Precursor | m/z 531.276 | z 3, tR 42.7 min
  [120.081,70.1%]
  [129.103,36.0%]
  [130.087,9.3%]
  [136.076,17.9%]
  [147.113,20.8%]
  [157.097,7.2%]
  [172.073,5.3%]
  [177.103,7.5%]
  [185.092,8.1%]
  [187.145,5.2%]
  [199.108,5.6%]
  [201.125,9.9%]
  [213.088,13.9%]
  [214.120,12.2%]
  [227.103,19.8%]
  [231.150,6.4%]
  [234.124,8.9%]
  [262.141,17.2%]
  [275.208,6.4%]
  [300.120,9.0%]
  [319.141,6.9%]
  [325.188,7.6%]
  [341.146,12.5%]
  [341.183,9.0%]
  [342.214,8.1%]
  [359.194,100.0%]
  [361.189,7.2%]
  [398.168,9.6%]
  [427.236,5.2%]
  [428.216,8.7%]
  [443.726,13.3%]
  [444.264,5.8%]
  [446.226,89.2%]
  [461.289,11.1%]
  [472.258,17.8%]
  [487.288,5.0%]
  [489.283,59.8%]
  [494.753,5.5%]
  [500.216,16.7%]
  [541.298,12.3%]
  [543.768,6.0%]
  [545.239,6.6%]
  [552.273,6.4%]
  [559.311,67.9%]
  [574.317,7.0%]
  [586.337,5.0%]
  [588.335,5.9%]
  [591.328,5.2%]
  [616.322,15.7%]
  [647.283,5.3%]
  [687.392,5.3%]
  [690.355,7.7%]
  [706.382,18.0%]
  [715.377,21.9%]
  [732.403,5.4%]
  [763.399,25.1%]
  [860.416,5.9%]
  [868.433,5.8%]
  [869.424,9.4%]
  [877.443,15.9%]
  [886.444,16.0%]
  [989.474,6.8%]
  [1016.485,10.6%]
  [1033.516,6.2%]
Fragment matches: F immonium at 120.081, y1-H2O+ at 129.103, y1-NH3+ at 130.087, y1+ at 147.113, internal-SP-CO at 157.097, internal-NG at 172.073, internal-SP at 185.092, internal-PE-CO at 199.108, internal-LS at 201.125, internal-PD at 213.088, internal-VN at 214.120, internal-PE at 227.103, y2+ at 262.141, internal-SPD at 300.120, internal-NGF at 319.141, b3-NH3+ at 325.188, internal-PEN at 341.146, y3-H2O+ at 341.183, b3+ at 342.214, y3+ at 359.194, internal-VNF at 361.189, internal-PENG at 398.168, y4-H2O+ at 428.216, b8++ at 443.726, y4+ at 446.226, a4+ at 461.289, b4-NH3+ at 472.258, b4+ at 489.283, y5-H2O+ at 541.298, internal-PENGF at 545.239, y10++ at 552.273, y5+ at 559.311, b5+ at 586.337, y6+ at 706.382, b6+ at 715.377, y7+ at 763.399, y8-NH3+ at 860.416, b8-H2O+ at 868.433, b8-NH3+ at 869.424, y8+ at 877.443, b8+ at 886.444, b9-NH3+ at 1016.485, b9+ at 1033.516
Sequences that fit:
1. KVNFPENGFLSPDK | almost certain
PTMs: none | Formula: C73H110N18O22 | Calculated mass: 1590.8042 Da | Intensity explained: 84% | Backbone bonds with an ion: 11 of 13 | Organism: Homo sapiens | Order not shown by the fragments: K1-N3

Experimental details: Species sampled: Homo sapiens. Frag. method: HCD.